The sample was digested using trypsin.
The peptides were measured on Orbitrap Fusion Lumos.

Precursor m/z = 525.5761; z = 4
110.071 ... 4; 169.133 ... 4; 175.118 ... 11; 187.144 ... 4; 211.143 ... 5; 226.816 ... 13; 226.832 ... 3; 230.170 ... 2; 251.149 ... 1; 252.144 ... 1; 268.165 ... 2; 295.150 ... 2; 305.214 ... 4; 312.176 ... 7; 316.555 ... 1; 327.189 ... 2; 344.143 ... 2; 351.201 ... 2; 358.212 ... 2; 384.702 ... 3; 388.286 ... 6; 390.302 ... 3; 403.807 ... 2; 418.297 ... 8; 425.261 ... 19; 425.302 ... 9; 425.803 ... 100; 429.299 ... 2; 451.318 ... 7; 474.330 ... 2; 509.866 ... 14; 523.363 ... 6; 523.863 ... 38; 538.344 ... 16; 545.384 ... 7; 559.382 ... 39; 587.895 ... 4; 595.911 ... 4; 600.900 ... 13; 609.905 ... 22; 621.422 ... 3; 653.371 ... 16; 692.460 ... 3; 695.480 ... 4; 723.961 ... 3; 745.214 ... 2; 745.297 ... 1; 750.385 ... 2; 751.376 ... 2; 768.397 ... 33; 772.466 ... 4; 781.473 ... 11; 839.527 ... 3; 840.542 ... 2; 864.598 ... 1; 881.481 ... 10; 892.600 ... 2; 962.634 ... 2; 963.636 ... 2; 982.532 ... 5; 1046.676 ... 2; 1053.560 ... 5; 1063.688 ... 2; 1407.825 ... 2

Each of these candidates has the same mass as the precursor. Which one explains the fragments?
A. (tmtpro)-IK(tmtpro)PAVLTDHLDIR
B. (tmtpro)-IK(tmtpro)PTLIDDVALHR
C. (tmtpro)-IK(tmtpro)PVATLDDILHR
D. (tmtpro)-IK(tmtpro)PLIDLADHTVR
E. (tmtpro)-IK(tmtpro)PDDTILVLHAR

Best fit: C

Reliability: 99%
Peak annotations: 110.071 (imm H), 175.118 (y1), 251.149 (internal LH), 268.165 (internal PVA), 295.150 (y2-17), 305.214 (cleaved tag), 312.176 (y2), 327.189 (y5(2+)), 344.143 (internal LDD), 384.702 (y6(2+)), 390.302 (a1), 418.297 (b1), 425.261 (y3), 425.803 (b2(2+)), 474.330 (b3(2+)), 523.863 (b4(2+)), 538.344 (y4), 559.382 (b5(2+)), 600.900 (b6-18(2+)), 609.905 (b6(2+)), 653.371 (y5), 723.961 (b8(2+)), 750.385 (y6-18), 751.376 (y6-17), 768.397 (y6), 772.466 (b9-18(2+)), 781.473 (b9(2+)), 881.481 (y7), 982.532 (y8), 1053.560 (y9)